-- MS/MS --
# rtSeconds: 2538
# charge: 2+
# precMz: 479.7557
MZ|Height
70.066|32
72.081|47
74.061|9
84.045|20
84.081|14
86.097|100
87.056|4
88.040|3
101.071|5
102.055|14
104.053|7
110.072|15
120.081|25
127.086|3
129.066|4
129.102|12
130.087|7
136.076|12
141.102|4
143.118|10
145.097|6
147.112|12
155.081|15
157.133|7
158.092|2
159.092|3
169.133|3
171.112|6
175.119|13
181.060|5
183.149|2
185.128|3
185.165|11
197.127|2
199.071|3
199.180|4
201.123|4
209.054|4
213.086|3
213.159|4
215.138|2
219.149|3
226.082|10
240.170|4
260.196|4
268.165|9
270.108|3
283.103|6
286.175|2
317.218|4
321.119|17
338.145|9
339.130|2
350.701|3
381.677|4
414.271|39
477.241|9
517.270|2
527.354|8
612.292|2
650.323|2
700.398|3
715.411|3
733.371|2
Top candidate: ENGMIPGIK
Estimated confidence: high, 99%
Mods: none | Molecular formula: C41H71N11O13S | Calculated mass: 957.4954 Da | From protein: fructose-bisphosphate aldolase (PANT1444_LOCUS10603, A0A7S0EM56) | Precursor neutral mass: 957.497 Da
What each peak is:
ion	m/z
imm P	70.066
imm E-H2O	84.045
imm K-NH3	84.081
imm L/I	86.097
imm N	87.056
a(1)	102.055
imm M	104.053
int. PG-CO	127.086
y(1)-H2O	129.102
y(1)-NH3	130.087
int. GI-CO	143.118
y(1)	147.112
int. PG	155.081
int. GI	171.112
b(2)-H2O	226.082
y(2)	260.196
int. IPG	268.165
b(3)-H2O	283.103
y(3)	317.218
y(4)	414.271
y(5)	527.354
y(7)	715.411

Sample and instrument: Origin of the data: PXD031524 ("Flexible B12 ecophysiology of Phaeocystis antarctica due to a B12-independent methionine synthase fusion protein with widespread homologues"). The origin of the sample is Phaeocystis antarctica. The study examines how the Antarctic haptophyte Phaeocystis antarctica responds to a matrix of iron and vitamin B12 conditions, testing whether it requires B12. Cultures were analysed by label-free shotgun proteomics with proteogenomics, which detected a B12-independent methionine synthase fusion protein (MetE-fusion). Tryptic digests of culture proteins; trap and C18 reverse-phase nano-LC (140 min gradient) on a Q Exactive Orbitrap, data-dependent top-10 MS2, label-free. The protease here was trypsin. MS/MS acquired on Q Exactive.